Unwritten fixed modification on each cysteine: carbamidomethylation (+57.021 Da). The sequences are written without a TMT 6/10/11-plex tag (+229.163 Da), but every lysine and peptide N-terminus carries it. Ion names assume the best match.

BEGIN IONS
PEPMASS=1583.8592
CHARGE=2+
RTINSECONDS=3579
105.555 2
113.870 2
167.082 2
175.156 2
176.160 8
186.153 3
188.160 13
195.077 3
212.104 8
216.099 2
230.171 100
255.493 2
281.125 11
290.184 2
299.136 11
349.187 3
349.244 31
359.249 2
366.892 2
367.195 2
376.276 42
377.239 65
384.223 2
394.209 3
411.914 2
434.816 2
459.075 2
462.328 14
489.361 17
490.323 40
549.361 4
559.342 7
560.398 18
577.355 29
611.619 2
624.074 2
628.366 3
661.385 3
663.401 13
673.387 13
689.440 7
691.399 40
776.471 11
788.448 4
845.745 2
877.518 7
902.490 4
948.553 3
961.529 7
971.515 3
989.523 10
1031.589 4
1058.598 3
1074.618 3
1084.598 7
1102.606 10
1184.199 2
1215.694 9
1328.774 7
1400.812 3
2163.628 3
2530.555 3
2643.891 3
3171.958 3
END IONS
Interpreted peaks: 376.276 y1; 489.361 y2; 560.398 y3; 689.440 y4; 776.471 y5; 877.518 y6; 948.553 y7; 377.239 b1; 490.323 b2; 577.355 b3; 691.399 b4; 788.448 b5; 902.490 b6; 989.523 b7; 1102.606 b8; 1215.694 b9; 1328.774 b10; 359.249 y1-17; 1031.589 y8-64; 559.342 b3-18; 673.387 b4-18; 971.515 b7-18; 1084.598 b8-18; 349.244 a1; 462.328 a2; 549.361 a3; 663.401 a4; 961.529 a7; 1074.618 a8; 212.104 int(NP); 216.099 int(NT); 281.125 int(SNP-18); 299.136 int(SNP); 230.171 whole tag
Matches:
- FISNPNSIILAVTAANTDM(ox)ATSEALK [99%]
PTMs: oxidation on M19; Elemental formula: C133[13C]8H234N32[15N]2O45S; Calculated monoisotopic mass: 3165.6997 Da; Explained intensity: 86%; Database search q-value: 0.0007; Protein's organism: Mus musculus; Order taken from the database: A11-M19

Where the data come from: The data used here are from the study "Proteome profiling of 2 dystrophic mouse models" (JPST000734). Species: Mus musculus. Conditions of this sample: strain: C57BL/6 background; material: tibialis anterior muscle; health: mixed: healthy and Duchenne muscular dystrophy models; multiplexed genotypes: wild type, mdx, mdx52 (3 mice each); fraction: IEF fraction 42. Peptides were generated by digestion with trypsin. Acquisition: HCD on Q Exactive.